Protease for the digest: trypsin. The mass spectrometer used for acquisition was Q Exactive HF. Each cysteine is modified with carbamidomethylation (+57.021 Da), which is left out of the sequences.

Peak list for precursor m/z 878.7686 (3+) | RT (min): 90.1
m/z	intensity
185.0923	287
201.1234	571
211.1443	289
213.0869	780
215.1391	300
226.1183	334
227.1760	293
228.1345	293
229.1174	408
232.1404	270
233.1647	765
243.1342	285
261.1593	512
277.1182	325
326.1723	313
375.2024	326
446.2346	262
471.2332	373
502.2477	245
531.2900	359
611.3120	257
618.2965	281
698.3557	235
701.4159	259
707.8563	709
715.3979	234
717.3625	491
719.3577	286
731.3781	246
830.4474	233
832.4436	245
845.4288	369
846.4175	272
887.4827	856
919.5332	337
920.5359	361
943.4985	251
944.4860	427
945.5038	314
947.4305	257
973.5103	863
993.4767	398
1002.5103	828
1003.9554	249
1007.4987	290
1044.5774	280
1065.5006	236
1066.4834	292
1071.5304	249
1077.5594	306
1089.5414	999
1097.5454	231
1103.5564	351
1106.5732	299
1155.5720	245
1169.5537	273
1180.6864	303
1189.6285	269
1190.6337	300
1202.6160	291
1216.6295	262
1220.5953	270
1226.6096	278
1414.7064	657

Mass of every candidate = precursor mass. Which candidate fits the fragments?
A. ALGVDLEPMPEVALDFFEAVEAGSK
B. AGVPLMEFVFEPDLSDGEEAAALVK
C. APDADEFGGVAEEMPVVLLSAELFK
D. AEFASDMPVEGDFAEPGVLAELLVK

Answer: B (AGVPLMEFVFEPDLSDGEEAAALVK). Counting the matched b and y ions gives 0 for A, 14 for B, 1 for C and 0 for D.

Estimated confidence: 99%
Peak assignments: 228.1345 [b3], 326.1723 [int. PDL], 618.2965 [int. PLMEF], 698.3557 [b7], 701.4159 [y7], 707.8563 [y14^2+], 717.3625 [int. PLMEFV], 830.4474 [y8], 845.4288 [b8], 887.4827 [y9], 944.4860 [b9], 1002.5103 [y10], 1071.5304 [y11-18], 1089.5414 [y11], 1155.5720 [y21^2+], 1202.6160 [y12], 1220.5953 [b11], 1414.7064 [y14]